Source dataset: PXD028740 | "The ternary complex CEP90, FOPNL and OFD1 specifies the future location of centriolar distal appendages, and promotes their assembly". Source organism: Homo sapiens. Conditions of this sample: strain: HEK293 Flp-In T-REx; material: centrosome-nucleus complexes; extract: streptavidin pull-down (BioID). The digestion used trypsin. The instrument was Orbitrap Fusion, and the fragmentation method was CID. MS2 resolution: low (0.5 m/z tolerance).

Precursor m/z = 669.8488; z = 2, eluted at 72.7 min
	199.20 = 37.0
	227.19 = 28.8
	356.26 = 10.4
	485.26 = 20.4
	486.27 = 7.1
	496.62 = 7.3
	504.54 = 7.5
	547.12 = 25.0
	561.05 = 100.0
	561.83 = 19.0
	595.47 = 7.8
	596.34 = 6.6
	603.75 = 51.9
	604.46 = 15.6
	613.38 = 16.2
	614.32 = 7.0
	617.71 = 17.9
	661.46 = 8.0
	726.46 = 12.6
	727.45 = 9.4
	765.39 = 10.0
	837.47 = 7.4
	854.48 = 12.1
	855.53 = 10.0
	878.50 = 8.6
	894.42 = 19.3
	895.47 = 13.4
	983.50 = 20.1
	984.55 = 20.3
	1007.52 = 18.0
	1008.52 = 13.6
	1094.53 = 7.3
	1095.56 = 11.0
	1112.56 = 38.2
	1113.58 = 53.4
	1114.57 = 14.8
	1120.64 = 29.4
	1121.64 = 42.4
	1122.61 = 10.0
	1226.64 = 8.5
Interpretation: LLEEQLQHEIS (99%)
Modifications: none | Precursor mass error: +0.3 ppm | Share of listed intensity explained: 46% | Bonds covered: 3 of 10 | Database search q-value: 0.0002 | Source protein: Kinectin (KTN1, Q86UP2) | Protein's organism: Homo sapiens | Neutral mass: 1337.683 Da | Order not fixed by the main ion series: E4-E9, I10-S11
Explained peaks:
	199.20 = 37.0 = a2
	227.19 = 28.8 = b2
	356.26 = 10.4 = b3
	485.26 = 20.4 = y4 or b4
	486.27 = 7.1 = n/a
	496.62 = 7.3 = n/a
	504.54 = 7.5 = n/a
	547.12 = 25.0 = n/a
	561.05 = 100.0 = b9++
	561.83 = 19.0 = n/a
	595.47 = 7.8 = n/a
	596.34 = 6.6 = n/a
	603.75 = 51.9 = n/a
	604.46 = 15.6 = y10-H2O++
	613.38 = 16.2 = y5 or b5
	614.32 = 7.0 = n/a
	617.71 = 17.9 = n/a
	661.46 = 8.0 = n/a
	726.46 = 12.6 = y6 or b6
	727.45 = 9.4 = n/a
	765.39 = 10.0 = n/a
	837.47 = 7.4 = n/a
	854.48 = 12.1 = y7 or b7
	855.53 = 10.0 = n/a
	878.50 = 8.6 = n/a
	894.42 = 19.3 = n/a
	895.47 = 13.4 = n/a
	983.50 = 20.1 = y8
	984.55 = 20.3 = n/a
	1007.52 = 18.0 = n/a
	1008.52 = 13.6 = n/a
	1094.53 = 7.3 = y9-H2O
	1095.56 = 11.0 = y9-NH3
	1112.56 = 38.2 = y9
	1113.58 = 53.4 = n/a
	1114.57 = 14.8 = n/a
	1120.64 = 29.4 = b9
	1121.64 = 42.4 = n/a
	1122.61 = 10.0 = n/a
	1226.64 = 8.5 = n/a